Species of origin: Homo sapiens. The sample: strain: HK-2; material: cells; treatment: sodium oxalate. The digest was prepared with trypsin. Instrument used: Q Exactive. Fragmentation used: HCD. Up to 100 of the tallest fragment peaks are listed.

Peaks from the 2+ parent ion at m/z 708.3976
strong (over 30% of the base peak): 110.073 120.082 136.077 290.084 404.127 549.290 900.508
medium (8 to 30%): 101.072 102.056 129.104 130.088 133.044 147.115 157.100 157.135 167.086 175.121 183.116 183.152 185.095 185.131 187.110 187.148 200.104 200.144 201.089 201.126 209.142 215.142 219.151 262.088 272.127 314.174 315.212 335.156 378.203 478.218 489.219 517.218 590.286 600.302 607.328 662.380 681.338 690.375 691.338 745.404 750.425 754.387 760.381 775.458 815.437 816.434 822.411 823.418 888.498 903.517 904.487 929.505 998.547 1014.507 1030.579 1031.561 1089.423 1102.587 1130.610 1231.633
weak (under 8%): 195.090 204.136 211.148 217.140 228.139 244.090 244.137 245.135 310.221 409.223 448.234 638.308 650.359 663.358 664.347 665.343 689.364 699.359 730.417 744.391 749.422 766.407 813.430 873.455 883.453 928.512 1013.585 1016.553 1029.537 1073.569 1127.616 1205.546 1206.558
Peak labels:
* 175.12 = y1 +R
* 335.16 = y2 +C[+57.0215]
* 448.23 = y3 +I
* 549.29 = y4 +T
* 662.38 = y5 +I
* 775.46 = y6 +L
* 903.52 = y7 +Q
* 1031.56 = y8 +Q
* 1102.59 = y9 +A
* 1231.63 = y10 +E
* 185.13 = b2 +IA
* 314.17 = b3 +E
* 1013.59 = y8-H2O
* 607.33 = y10-H2O 2+
* 157.14 = a2
* 101.07 = imm. Q
* 102.06 = imm. E
* 133.04 = imm. C(cam)
Putative IDs: {"IAEAQQLITIC[+57.0215]R": 0.99}
Mods: carbamidomethylation on C11
Chemical formula: C60H106N18O19S
Calculated monoisotopic mass: 1414.7602 Da
Precursor mass error: +14.4 ppm
Bonds covered: 10 of 11
Protein: Coatomer subunit alpha (COPA, P53621)
Location: 1047-1058
Protein's organism: Homo sapiens
Precursor neutral mass: 1414.781 Da